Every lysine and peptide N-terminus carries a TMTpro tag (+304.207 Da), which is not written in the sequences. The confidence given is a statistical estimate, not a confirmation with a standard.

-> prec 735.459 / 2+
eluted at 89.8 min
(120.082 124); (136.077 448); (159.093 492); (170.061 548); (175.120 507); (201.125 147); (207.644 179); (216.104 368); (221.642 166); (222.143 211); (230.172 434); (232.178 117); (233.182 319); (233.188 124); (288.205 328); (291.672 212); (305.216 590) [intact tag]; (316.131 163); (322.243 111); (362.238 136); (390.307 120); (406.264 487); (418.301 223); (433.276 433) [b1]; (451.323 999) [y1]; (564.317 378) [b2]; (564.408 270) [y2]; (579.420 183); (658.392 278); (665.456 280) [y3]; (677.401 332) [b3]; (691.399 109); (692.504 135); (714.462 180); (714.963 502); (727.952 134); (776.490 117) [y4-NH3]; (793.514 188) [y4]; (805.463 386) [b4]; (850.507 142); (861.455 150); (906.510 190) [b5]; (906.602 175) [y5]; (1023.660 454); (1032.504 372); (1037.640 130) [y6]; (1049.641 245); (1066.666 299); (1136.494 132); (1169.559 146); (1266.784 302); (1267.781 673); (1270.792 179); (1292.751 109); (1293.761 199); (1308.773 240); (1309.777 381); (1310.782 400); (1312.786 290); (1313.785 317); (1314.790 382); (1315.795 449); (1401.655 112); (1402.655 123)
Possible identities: {"QMLQTLK": 0.99}
Modifications: only the fixed ones; Cleavages seen: 6 of 6; Species: Mus musculus; Measured neutral mass: 1468.903 Da; Stretches of unproven order: none

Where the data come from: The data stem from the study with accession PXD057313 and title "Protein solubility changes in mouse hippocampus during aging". The sample analysed here came from Mus musculus. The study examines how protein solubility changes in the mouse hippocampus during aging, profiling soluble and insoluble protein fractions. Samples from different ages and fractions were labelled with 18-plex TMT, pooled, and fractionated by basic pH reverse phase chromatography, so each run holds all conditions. The sample: run type: fraction series; material: hippocampus; fraction: 20. Digestion protease: trypsin. Peptides were fragmented with HCD and the spectra were recorded on Orbitrap Exploris 480.